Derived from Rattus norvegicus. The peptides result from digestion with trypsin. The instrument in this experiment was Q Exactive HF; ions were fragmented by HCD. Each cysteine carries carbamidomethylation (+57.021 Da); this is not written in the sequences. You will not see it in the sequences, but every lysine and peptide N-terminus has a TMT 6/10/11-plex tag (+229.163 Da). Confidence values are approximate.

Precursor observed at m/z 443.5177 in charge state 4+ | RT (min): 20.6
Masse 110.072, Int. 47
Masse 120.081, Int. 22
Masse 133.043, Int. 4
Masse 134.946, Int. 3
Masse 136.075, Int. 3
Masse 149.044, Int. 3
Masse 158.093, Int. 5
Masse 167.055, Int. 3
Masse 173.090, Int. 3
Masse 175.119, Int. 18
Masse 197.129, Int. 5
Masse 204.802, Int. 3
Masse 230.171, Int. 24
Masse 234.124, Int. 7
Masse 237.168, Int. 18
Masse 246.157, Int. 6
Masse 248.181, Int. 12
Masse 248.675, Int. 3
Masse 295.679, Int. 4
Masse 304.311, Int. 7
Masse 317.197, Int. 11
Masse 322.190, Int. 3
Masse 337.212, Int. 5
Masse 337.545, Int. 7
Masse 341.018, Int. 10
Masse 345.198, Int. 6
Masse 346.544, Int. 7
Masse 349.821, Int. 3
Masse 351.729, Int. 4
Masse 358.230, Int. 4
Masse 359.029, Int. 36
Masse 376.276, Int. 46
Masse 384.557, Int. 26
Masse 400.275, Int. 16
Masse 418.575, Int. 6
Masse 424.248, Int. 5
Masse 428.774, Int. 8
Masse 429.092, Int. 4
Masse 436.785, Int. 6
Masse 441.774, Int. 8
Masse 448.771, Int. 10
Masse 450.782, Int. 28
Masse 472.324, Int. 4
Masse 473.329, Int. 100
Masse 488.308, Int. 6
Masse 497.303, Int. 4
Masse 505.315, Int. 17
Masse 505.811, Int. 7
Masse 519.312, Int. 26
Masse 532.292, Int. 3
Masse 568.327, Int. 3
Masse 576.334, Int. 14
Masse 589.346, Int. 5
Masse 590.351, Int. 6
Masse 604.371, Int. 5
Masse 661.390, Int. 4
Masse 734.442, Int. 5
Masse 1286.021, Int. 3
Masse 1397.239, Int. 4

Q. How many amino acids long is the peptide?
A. 9 residues long.

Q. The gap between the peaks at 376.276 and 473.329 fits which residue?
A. The peaks are 97.053 apart, matching proline (P) with residue mass 97.053.

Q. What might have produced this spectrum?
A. DKPTHNFPK
Est. probability: 99%

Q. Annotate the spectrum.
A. 376.276 y1; 473.329 y2; 237.168 y2^2; 734.442 y4; 345.198 b1; 351.729 b2^2; 450.782 b4^2; 519.312 b5^2; 346.544 b5^3; 576.334 b6^2; 384.557 b6^3; 441.774 b4-H2O^2; 110.072 immonium H; 120.081 immonium F; 230.171 whole tag

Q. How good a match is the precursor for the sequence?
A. Theoretical m/z = 443.5172, thus error = +1.1 ppm.

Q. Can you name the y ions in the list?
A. y1, y2 and y4.